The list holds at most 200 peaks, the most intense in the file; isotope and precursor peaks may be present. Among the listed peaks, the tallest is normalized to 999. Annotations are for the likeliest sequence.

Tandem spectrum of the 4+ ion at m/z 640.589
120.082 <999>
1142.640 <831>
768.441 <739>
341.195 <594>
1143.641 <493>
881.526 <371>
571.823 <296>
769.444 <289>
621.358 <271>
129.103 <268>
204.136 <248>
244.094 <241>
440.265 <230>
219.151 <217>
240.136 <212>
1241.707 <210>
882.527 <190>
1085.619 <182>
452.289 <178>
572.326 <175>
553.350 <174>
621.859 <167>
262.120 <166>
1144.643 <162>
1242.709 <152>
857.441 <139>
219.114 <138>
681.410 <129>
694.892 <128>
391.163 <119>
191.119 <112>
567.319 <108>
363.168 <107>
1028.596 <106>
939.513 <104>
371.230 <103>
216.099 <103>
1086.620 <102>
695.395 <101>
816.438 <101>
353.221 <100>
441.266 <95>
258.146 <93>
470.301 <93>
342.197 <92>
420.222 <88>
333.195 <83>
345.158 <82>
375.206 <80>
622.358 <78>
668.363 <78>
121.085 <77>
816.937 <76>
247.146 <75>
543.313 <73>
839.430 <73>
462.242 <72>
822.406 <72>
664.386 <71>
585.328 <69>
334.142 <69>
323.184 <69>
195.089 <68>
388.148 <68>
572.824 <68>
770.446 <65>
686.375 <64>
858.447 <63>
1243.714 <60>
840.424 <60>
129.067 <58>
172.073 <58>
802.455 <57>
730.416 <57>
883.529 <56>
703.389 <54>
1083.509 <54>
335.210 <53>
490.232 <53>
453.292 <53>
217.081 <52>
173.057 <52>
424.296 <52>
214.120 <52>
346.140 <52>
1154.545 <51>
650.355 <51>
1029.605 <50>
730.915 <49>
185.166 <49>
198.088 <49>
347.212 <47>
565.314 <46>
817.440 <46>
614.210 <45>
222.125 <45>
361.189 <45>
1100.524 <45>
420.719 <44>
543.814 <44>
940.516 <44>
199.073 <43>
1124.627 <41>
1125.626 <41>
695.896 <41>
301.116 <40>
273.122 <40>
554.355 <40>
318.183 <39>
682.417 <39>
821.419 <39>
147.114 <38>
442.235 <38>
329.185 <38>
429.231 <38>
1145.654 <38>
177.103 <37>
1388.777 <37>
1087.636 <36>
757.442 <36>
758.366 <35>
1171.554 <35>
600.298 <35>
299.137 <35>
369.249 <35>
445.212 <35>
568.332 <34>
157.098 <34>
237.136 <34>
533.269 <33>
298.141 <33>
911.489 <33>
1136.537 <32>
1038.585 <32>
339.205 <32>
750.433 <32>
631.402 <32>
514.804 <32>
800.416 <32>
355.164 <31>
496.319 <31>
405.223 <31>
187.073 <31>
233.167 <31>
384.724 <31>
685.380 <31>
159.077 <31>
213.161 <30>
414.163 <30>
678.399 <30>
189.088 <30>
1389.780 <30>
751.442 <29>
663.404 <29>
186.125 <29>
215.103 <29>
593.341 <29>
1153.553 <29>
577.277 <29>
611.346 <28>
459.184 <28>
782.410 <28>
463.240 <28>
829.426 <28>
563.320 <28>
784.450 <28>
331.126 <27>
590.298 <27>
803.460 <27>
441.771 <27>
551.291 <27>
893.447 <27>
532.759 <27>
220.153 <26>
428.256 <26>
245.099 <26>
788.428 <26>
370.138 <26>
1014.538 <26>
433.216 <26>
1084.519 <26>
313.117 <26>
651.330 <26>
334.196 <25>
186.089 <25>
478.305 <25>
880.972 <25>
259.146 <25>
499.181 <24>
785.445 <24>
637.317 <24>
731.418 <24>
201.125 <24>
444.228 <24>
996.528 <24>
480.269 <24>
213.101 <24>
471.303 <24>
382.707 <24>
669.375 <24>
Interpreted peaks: y1 (147.114); y2 (204.136); y3 (341.195); y4 (440.265); y5 (553.350); y6 (681.410); y7 (768.441); y7++ (384.724); y8 (881.526); y9 (1028.596); y9++ (514.804); y10 (1085.619); y10++ (543.313); y11 (1142.640); y11++ (571.823); y12 (1241.707); y12++ (621.358); y13 (1388.777); y13++ (694.892); y14++ (730.416); y16++ (816.438); b2 (258.146); b3 (371.230); b4 (470.301); b5 (585.328); b6 (686.375); b7 (800.416); b8 (857.441); b11 (1100.524); y1-H2O (129.103); y2-H2O (186.125); y3-H2O (323.184); y6-NH3 (664.386); y7-H2O (750.433); y11-H2O (1124.627); b2-H2O (240.136); b3-H2O (353.221); b4-H2O (452.289); b5-H2O (567.319); b6-H2O (668.363); b7-H2O (782.410); b8-H2O (839.430); b8-H2O++ (420.222); b11-NH3 (1083.509); b12-H2O (1153.553); b12-NH3 (1154.545); b12-H2O++ (577.277); int. GA (129.067); int. VG (157.098); int. DA-CO (159.077); int. NG (172.073); int. GD (173.057); int. LV-CO (185.166); int. GAG (186.089); int. DA (187.073); int. DT-CO (189.088); int. AF-CO (191.119); int. HG (195.089); int. TN-H2O (198.088); int. DT-H2O (199.073); int. LS (201.125); int. LV (213.161); int. VGG (214.120); int. VD (215.103); int. TN (216.099); int. DT (217.081); int. AF (219.114); int. FV-CO (219.151); int. VH (237.136); int. AGD (244.094); int. FV (247.146); int. GGF (262.120); int. TNG (273.122); int. GAGD (301.116); int. DTN-H2O (313.117); int. AFV (318.183); int. LSQ (329.185); int. DTN (331.126); int. DAF (334.142); int. FVGG (361.189); int. AFVG (375.206); int. DTNG (388.148); int. GDAF (391.163); int. SQLV (428.256); imm F (120.082); imm F iso1 (121.085); int. FV-CO iso1 (220.153); int. AGD iso1 (245.099); y3 iso1 (342.197); y4 iso1 (441.266); b4-H2O iso1 (453.292); b4 iso1 (471.303); y10++ iso1 (543.814); y5 iso1 (554.355); y11++ iso1 (572.326); y11++ iso2 (572.824); y12++ iso1 (621.859); y12++ iso2 (622.358); y6 iso1 (682.417); y13++ iso1 (695.395); y13++ iso2 (695.896); y14++ iso1 (730.915); y14++ iso2 (731.418); y7-H2O iso1 (751.442); y7 iso1 (769.444); y7 iso2 (770.446); y16++ iso1 (816.937); y16++ iso2 (817.440); b8 iso1 (858.447); y8 iso1 (882.527); y8 iso2 (883.529); y9 iso1 (1029.605); b11-NH3 iso1 (1084.519); y10 iso1 (1086.620); y11-H2O iso1 (1125.626); y11 iso1 (1143.641); y11 iso2 (1144.643); y11 iso3 (1145.654); y12 iso1 (1242.709); y12 iso2 (1243.714); y13 iso1 (1389.780)
Best hit: EKLVDTNGAGDAFVGGFLSQLVHGK
Confidence in the match: secure, 99%
Also possible: -
Formula: C114H179N31O36; Calculated monoisotopic mass: 2558.3129 Da; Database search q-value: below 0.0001; Measured neutral mass: 2558.327 Da; Order not shown by the fragments: E1-K2, G10-D11

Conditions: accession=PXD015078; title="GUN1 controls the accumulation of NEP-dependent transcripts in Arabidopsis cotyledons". Derived from Arabidopsis thaliana. Soluble protein extracts from 6-day-old seedlings grown on plates with or without the plastid translation inhibitor lincomycin were analysed by DDA proteomics to find chloroplast transit peptide fragments. Wild type and gun1 mutants were compared; the runs here are wild type (Col-0) only. Sample details: strain: Col-0; genotype: wild type; material: seedlings (cotyledons); treatment: lincomycin; time: 6 days after sowing; extract: soluble protein fraction. Proteins were proteolysed with trypsin. Instrument for these spectra: Q Exactive.